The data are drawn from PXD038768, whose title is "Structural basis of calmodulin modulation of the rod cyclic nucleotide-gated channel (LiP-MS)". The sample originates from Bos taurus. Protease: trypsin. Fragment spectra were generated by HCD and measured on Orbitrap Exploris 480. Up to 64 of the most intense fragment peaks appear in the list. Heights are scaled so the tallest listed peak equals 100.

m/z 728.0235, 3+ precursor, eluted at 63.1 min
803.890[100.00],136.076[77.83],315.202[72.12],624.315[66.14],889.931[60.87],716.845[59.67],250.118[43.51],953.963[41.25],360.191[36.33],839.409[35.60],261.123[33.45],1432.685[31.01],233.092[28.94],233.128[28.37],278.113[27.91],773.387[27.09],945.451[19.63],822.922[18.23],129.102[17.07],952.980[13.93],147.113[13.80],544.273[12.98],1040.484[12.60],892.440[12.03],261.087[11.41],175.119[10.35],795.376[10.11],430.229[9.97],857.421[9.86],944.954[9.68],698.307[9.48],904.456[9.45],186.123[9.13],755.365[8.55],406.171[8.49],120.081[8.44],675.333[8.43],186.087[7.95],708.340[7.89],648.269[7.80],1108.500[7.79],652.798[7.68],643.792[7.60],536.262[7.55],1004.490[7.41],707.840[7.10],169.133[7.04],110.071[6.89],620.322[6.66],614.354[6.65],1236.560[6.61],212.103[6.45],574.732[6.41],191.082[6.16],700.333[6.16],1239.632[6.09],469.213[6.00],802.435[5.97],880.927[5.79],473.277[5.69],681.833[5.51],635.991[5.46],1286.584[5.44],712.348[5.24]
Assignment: YNPYVLPVQC[+57.0215]TGKRDEDK 90%
Monoisotopic mass: 2181.0525 Da | Error: -1.7 ppm | Explained intensity: 35% | Cleavages seen: 8 of 17 | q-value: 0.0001 | Protein: Sodium/potassium-transporting ATPase subunit beta (ATP1B1, G3MWR4) | Residues: 204-221 | Protein's organism: Bos taurus
Interpreted peaks:
mz,ion
147.113,y1
1108.500,y9
1236.560,y10
1432.685,y12
716.845,y12^2
773.387,y13^2
822.922,y14^2
904.456,y15^2
952.980,y16^2
278.113,b2
129.102,y1-H2O
707.840,y12-H2O^2
261.087,b2-NH3
250.118,a2
360.191,internal PYV
473.277,internal PYVL
136.076,imm(Y)
708.340,y12-H2O^2 isotope